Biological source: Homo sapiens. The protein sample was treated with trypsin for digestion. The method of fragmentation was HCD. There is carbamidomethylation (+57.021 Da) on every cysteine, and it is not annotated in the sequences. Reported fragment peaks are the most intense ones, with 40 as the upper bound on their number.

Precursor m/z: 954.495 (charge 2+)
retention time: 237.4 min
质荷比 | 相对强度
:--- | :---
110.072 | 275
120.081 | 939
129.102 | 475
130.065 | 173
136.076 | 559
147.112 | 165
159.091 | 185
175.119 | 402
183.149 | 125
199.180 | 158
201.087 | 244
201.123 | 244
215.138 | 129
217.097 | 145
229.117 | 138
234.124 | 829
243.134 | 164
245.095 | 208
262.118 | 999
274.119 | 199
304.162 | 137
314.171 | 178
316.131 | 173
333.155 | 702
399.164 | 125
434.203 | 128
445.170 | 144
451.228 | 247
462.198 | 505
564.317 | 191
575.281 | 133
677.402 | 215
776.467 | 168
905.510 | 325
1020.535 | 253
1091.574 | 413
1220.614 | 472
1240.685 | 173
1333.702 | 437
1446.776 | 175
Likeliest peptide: NFAEIIEADEVLLFER [tentative]; NFAQ(+0.98)IIEADEVLLFER [doubtful]
Different peptides fit this precursor.
Neutral mass: 1906.975 Da
Fragment assignments for the first candidate: 262.118 -> b2 | 120.081 -> Imm-F | 234.124 -> a2 | 333.155 -> b3 | 462.198 -> b4 | 1220.614 -> y10 | 1333.702 -> y11 | 1091.574 -> y9 | 175.119 -> y1 | 905.510 -> y7 | 1020.535 -> y8 | 451.228 -> y3 | 201.087 -> internal AE | 201.123 -> internal EV-28 | 677.402 -> y5 | 245.095 -> b2-17 | 564.317 -> y4 | 314.171 -> internal AEI | 1446.776 -> y12 | 316.131 -> b3-17 | 776.467 -> y6 | 243.134 -> internal EI | 445.170 -> b4-17 | 229.117 -> internal EV | 304.162 -> y2 | 575.281 -> b5 | 215.138 -> internal EI-28 | 434.203 -> y3-17